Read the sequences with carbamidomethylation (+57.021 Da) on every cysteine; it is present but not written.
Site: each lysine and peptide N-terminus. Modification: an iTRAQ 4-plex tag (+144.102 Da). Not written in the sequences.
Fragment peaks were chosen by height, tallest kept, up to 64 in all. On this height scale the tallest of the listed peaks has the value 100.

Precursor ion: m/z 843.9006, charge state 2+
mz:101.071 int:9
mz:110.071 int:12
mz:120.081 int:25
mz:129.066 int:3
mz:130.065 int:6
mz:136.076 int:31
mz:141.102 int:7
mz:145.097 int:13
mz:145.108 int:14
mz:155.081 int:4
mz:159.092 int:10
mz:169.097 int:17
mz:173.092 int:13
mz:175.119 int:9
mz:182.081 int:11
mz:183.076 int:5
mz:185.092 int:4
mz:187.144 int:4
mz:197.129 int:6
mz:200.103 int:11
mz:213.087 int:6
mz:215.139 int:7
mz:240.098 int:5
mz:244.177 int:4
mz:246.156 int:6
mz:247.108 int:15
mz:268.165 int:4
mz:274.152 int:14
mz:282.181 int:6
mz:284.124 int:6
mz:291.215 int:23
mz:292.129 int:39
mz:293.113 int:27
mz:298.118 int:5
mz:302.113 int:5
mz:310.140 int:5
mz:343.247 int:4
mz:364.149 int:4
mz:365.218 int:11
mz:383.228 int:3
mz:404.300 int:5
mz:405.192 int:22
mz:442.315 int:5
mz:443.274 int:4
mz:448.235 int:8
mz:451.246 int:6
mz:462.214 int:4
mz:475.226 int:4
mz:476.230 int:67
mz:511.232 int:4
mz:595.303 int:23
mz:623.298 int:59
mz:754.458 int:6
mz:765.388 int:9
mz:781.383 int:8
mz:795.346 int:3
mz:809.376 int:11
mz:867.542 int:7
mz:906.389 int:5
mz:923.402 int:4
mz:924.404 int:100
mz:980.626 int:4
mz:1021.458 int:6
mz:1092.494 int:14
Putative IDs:
1. EMAFWDPAITAQY, probability 0.99
Elemental formula: C76[13C]3H111N16[15N]O22S
Monoisotopic mass: 1685.7881 Da
Intensity explained: 79%
Cleavages seen: 10 of 12
Protein: Tektin bundle-interacting protein 1 (Tektip1, A6H6Q4)
Position in protein: 115-127
Taxon: Mus musculus
Specificity: one end was not made by the enzyme
Fragment assignments: [(101.071, "imm. Q"), (120.081, "imm. F"), (136.076, "imm. Y"), (141.102, "int PA-CO"), (145.097, "int TA-CO"), (145.108, "cleaved tag"), (155.081, "int TA-H2O"), (159.092, "imm. W"), (169.097, "int PA"), (173.092, "int TA"), (182.081, "y(1)"), (185.092, "int DP-CO"), (187.144, "int IT-CO"), (197.129, "int IT-H2O"), (200.103, "int AQ"), (213.087, "int DP"), (215.139, "int IT"), (246.156, "a(1)"), (274.152, "b(1)"), (282.181, "int PAI"), (284.124, "int DPA"), (292.129, "y(2)-H2O"), (293.113, "y(2)-NH3"), (302.113, "int WD"), (310.140, "y(2)"), (364.149, "y(3)-NH3"), (383.228, "int PAIT"), (405.192, "b(2)"), (448.235, "a(3)"), (476.230, "b(3)"), (595.303, "y(5)"), (623.298, "b(4)"), (781.383, "a(5)"), (809.376, "b(5)"), (906.389, "b(6)-H2O"), (924.404, "b(6)"), (1021.458, "b(7)"), (1092.494, "b(8)")]

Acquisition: Material from Mus musculus was analysed. Cmtm4 knockout mice made by CRISPR-Cas9 show male infertility. Sperm proteins from pooled knockout and wild-type mice were compared by iTRAQ-labelled quantitative proteomics. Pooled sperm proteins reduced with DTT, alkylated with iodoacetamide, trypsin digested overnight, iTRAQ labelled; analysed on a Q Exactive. Recorded for this sample: material: sperm; itraq mix: Cmtm4 knockout and wild type. The enzyme used for digestion was trypsin. MS used: Q Exactive.